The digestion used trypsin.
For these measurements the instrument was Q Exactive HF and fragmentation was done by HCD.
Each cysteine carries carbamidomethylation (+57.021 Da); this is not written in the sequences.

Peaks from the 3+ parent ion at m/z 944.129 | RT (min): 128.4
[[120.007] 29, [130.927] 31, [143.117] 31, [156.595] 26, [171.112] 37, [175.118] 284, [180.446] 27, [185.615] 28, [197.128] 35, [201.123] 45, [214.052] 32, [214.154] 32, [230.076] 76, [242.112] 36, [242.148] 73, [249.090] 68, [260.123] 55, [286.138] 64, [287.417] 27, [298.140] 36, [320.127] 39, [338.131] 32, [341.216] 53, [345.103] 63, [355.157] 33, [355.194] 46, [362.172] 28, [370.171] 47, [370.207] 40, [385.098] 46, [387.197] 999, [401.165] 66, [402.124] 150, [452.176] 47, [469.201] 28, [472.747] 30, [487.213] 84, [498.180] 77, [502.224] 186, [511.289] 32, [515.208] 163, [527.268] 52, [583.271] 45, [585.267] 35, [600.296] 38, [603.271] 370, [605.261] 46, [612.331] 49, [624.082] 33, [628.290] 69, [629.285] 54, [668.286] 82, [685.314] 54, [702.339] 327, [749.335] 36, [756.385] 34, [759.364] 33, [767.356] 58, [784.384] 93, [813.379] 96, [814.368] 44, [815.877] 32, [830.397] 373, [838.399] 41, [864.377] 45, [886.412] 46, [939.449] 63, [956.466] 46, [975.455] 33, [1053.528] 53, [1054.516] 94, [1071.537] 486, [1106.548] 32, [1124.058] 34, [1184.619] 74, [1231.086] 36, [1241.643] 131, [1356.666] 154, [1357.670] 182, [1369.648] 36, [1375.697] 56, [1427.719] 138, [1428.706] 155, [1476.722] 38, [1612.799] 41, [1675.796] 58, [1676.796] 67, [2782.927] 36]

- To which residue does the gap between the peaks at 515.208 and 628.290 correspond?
  The spacing comes out at 113.082. That corresponds to leucine or isoleucine (L/I), residue mass 113.084.

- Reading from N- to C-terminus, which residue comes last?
  It is arginine (R).

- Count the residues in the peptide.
  27 residues in total.

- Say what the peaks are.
  175.118 [y(1)]; 387.197 [y(3)]; 502.224 [y(4)]; 603.271 [y(5)]; 702.339 [y(6)]; 830.397 [y(7)]; 1071.537 [y(9)]; 1184.619 [y(10)]; 1241.643 [y(11)]; 230.076 [b(2)]; 345.103 [b(3)]; 402.124 [b(4)]; 515.208 [b(5)]; 628.290 [b(6)]; 685.314 [b(7)]; 784.384 [b(8)]; 956.466 [b(10)]; 370.171 [y(3)-NH3]; 1053.528 [y(9)-H2O]; 1054.516 [y(9)-NH3]; 527.268 [y(9)-H2O(2+)]; 385.098 [b(4)-NH3]; 498.180 [b(5)-NH3]; 668.286 [b(7)-NH3]; 767.356 [b(8)-NH3]; 487.213 [a(5)]; 600.296 [a(6)]; 756.385 [a(8)]; 143.117 [GL-CO internal]; 171.112 [GL internal]; 201.123 [VT internal]; 214.154 [IQ-CO internal]; 242.112 [TAS-H2O internal]; 242.148 [IQ internal]; 249.090 [TM(ox) internal]; 260.123 [TAS internal]; 286.138 [DGL internal]; 320.127 [TM(ox)A internal]; 341.216 [LQV internal]; 362.172 [ITM(ox) internal]; 370.207 [QLQ internal]; 401.165 [DDGL internal]

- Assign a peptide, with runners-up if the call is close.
  #1 NDDGLLGVTASITM(ox)ANGIQLQVTDPDR, confident

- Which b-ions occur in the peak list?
  b2, b3, b4, b5, b6, b7, b8 and b10.

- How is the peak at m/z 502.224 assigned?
  At m/z 502.224: y(4), corresponding to the last 4 residues (DPDR), charge 1+.